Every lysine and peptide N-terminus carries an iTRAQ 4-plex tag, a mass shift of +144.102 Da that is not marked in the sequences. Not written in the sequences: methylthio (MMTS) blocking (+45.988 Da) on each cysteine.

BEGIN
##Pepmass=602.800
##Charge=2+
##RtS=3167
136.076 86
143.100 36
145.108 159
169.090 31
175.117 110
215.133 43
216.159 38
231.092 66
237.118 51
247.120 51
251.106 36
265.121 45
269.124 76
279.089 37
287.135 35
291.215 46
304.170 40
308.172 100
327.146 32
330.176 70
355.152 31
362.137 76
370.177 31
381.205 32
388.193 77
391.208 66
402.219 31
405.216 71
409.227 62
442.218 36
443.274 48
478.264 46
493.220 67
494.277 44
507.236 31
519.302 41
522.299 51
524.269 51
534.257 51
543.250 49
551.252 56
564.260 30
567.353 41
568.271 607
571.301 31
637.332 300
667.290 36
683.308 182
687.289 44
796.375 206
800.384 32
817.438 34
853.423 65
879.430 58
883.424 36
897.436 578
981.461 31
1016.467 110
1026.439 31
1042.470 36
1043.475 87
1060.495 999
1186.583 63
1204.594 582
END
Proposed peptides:
  YTIDYTER: 0.99
Formula: C51[13C]3H81N12[15N]O18
Theoretical neutral mass: 1203.5894 Da
Protein match: Chaperone protein ClpB (clpB, A0A2W1KKW6)
Protein positions: 164-171
Observed mass: 1203.585 Da
Order not shown by the fragments: T6-E7
Peak annotations: imm. Y (136.08); tag ion (145.11); y1 (175.12); y2-NH3 (287.14); b1 (308.17); b2-H2O (391.21); y3 (405.22); b2 (409.23); b3 (522.30); y4-NH3 (551.25); y4 (568.27); b4 (637.33); y5 (683.31); y6 (796.38); b5 (800.38); y7-H2O (879.43); b6-H2O (883.42); y7 (897.44); precursor (1204.59)

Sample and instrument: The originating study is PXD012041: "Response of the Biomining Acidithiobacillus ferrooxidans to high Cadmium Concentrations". Sample source (organism): Acidithiobacillus ferrooxidans ATCC 53993. Sample details: strain: ATCC 53993; material: cells; itraq mix: control (114), adapted to 100 mM CdSO4 (115), 60 min shock in 75 mM CdSO4 (116). Proteins were proteolysed with trypsin. Measurements were performed with TripleTOF 5600 as the instrument.